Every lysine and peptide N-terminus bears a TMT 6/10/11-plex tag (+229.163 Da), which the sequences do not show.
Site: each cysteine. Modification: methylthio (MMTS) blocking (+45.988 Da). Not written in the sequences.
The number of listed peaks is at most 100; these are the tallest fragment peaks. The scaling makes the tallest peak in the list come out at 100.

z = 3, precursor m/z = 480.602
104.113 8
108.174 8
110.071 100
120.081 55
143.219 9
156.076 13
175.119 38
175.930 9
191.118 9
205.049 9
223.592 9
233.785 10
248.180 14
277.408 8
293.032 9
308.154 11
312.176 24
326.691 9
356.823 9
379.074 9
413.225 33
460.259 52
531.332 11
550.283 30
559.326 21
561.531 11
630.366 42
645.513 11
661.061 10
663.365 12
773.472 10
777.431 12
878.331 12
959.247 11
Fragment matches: y1 175.119 | y2 312.176 | y3 413.225 | y4 550.283 | y5 663.365 | b2 460.259 | b3 559.326 | b4 630.366 | b5 777.431 | a3 531.332 | imm. H 110.071 | imm. F 120.081
Call: TEVAFLHTHR (prob. 0.99)
Modifications: only the fixed ones
Elemental formula: C62[13C]4H103N18[15N]O17
Calculated mass: 1438.7884 Da
Bond coverage: 8 of 9
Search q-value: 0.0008
From protein: Myomesin-3 (MYOM3, G1SRL1)
Species: Oryctolagus cuniculus
Residues whose order the peaks leave open: T1-E2

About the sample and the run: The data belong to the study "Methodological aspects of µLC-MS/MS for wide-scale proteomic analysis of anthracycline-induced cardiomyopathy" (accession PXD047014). The sample under study is from Oryctolagus cuniculus. The sample: strain: New Zealand White; material: left ventricular myocardium; tmt channels: daunorubicin-treated and saline control, 3 animals each. The protease here was trypsin. Run on Q Exactive, fragmented with HCD.